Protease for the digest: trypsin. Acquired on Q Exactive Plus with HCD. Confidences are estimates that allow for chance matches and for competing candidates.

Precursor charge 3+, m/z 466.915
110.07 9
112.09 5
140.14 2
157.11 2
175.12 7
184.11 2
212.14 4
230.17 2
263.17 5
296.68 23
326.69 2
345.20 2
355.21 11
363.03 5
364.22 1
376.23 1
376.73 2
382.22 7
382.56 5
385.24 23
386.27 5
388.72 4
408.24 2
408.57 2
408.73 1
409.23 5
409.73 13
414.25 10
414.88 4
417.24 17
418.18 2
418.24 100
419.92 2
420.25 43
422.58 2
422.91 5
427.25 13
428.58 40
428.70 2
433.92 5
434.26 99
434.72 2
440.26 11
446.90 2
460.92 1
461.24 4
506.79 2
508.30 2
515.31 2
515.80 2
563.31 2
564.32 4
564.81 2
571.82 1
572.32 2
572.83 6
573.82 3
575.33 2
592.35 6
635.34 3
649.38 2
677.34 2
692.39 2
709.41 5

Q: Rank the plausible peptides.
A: (tmt)-RHS(ph)PSPRPR, probability 99%

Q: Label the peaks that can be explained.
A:
y1: 175.12
y4(2+): 263.17
y6: 709.41
y6(2+): 355.21
b1: 386.27
y1-18: 157.11
y4-17: 508.30
y6-17: 692.39
b3-98: 592.35
b3-98(2+): 296.68
b4-98(2+): 345.20
b5-98(2+): 388.72
b5-18(2+): 428.70
precursor-98(3+): 434.26
precursor-18(3+): 460.92
precursor-17(3+): 461.24
immonium H: 110.07
immonium R-17: 112.09
whole tag: 230.17

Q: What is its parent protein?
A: Serine/arginine repetitive matrix protein 1 (Srrm1, Q52KI8), residues 700 to 708.

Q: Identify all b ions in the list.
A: b1.

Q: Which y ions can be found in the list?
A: y1, y4 and y6.

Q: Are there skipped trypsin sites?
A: Cleavage was missed after R1, for a total of 1.